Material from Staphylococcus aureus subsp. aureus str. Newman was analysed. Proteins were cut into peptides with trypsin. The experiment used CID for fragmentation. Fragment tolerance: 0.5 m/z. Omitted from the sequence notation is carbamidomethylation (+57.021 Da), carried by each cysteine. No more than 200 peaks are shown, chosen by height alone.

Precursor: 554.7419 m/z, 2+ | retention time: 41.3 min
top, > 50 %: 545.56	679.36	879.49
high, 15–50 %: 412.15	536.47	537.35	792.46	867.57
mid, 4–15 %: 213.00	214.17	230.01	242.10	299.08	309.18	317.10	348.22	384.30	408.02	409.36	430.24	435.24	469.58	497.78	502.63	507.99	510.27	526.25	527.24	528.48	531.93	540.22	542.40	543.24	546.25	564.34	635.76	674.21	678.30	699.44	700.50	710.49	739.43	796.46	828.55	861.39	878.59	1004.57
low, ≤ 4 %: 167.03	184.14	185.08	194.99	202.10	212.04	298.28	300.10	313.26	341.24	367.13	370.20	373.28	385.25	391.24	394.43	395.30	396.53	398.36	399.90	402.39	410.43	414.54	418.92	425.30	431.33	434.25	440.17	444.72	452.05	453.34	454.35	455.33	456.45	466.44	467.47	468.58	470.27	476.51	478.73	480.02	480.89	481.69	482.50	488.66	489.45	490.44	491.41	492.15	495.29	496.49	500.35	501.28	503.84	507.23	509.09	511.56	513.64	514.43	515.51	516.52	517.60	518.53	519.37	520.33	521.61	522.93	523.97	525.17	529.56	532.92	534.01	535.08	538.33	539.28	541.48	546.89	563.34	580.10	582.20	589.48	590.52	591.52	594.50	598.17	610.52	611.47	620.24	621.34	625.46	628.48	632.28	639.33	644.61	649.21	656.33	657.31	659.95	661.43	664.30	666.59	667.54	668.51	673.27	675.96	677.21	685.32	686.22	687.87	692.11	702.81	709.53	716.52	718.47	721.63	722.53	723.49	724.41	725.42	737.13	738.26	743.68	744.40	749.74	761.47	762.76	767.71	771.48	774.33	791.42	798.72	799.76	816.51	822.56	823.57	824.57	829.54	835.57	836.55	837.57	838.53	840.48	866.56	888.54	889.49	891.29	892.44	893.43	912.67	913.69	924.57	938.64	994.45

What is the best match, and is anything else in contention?
NDSLDESYR[Label:13C(6)15N(4)]
ID confidence: very high, 99%

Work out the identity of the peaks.
348.22 y2
435.24 y3
564.34 y4
679.36 y5
792.46 y6
879.49 y7
994.45 y8
230.01 b2
317.10 b3
430.24 b4
299.08 b3-H2O
412.15 b4-H2O
656.33 b6-H2O
657.31 b6-NH3
202.10 a2
545.56 parent-H2O²⁺

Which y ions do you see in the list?
y2, y3, y4, y5, y6, y7 and y8.

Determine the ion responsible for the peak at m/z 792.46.
The annotation at m/z 792.46 is y6, which stands for the last 6 residues (LDESYR), charge 1+.